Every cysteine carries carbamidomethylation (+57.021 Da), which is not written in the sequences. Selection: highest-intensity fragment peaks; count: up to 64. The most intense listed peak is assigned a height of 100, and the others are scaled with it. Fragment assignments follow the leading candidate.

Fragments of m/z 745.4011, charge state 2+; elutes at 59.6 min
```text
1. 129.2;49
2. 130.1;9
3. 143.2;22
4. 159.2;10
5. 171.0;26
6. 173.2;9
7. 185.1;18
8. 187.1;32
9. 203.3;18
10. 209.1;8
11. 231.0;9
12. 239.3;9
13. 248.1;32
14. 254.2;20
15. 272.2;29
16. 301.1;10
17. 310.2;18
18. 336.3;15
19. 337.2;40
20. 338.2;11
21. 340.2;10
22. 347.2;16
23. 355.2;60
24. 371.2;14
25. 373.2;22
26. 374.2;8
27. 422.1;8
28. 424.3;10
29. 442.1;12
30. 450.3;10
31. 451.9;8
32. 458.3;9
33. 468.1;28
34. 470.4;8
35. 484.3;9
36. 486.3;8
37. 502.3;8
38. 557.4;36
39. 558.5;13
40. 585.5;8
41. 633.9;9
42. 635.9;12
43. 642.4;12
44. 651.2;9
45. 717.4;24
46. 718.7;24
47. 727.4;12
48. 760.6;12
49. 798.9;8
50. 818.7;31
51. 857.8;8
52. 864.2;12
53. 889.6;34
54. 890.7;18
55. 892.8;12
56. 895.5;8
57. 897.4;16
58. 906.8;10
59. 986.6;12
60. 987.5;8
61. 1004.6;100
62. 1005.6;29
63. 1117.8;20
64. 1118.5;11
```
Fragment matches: [(129.2, "y_1-H2O"), (143.2, "a_2"), (171.0, "b_2"), (248.1, "y_2"), (254.2, "b_3-H2O"), (272.2, "b_3"), (347.2, "y_3"), (355.2, "b_4-H2O"), (373.2, "b_4"), (374.2, "b_4 isotope"), (458.3, "a_5"), (486.3, "b_5"), (557.4, "y_5"), (558.5, "y_5 isotope"), (717.4, "y_6"), (818.7, "y_7"), (889.6, "y_8"), (890.7, "y_8 isotope"), (986.6, "y_9-H2O"), (987.5, "y_9-H2O isotope"), (1004.6, "y_9"), (1005.6, "y_9 isotope"), (1117.8, "y_10")]
Best candidate: GLTTIDATCPLVTK (near certain, 99%)
Chemical formula: C64H112N16O22S; Monoisotopic mass: 1488.7858 Da; Precursor error: +1.3 ppm; Intensity explained: 54%; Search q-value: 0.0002; Source protein: 4-hydroxy-3-methylbut-2-enyl diphosphate reductase (ispH, A0A1P8QTY5); Residues whose order the peaks leave open: G1-L2, P10-L11, T13-K14

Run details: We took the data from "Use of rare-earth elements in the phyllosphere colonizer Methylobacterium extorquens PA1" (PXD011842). The sample is from Methylorubrum extorquens PA1. Recorded for this sample: strain: PA1; material: bacterial cells. The peptides come from proteins digested with trypsin. Instrument: Orbitrap Fusion (fragmentation by HCD). Fragment m/z values are accurate only to about 0.5.